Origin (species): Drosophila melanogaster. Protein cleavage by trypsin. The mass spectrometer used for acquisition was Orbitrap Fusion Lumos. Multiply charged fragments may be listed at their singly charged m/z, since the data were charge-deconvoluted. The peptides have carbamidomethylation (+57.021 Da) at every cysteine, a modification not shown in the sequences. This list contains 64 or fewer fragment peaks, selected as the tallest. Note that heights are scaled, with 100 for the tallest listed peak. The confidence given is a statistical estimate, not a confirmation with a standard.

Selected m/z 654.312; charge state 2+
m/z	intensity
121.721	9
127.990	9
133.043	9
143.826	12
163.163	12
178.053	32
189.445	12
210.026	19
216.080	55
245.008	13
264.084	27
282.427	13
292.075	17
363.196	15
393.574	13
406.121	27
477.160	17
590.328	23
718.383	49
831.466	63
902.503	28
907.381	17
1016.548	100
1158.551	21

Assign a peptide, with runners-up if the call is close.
{"CMNALQQVTSR": "99%"}

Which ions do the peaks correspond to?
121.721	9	?
127.990	9	?
133.043	9	a1
143.826	12	?
163.163	12	?
178.053	32	?
189.445	12	?
210.026	19	?
216.080	55	?
245.008	13	?
264.084	27	a2
282.427	13	?
292.075	17	b2
363.196	15	y3
393.574	13	?
406.121	27	b3
477.160	17	b4
590.328	23	y5
718.383	49	y6
831.466	63	y7
902.503	28	y8
907.381	17	?
1016.548	100	y9
1158.551	21	?

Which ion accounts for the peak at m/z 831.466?
The annotation at m/z 831.466 is y7, which stands for the last 7 residues (LQQVTSR), charge 1+.

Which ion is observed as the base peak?
m/z 1016.548, ion y9, the last 9 residues (NALQQVTSR), charge 1+.

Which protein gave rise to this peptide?
glutamine--fructose-6-phosphate transaminase (isomerizing) (Gfat2, Q32KF3), residues 615 to 625; number of other genes with the same peptide: 1.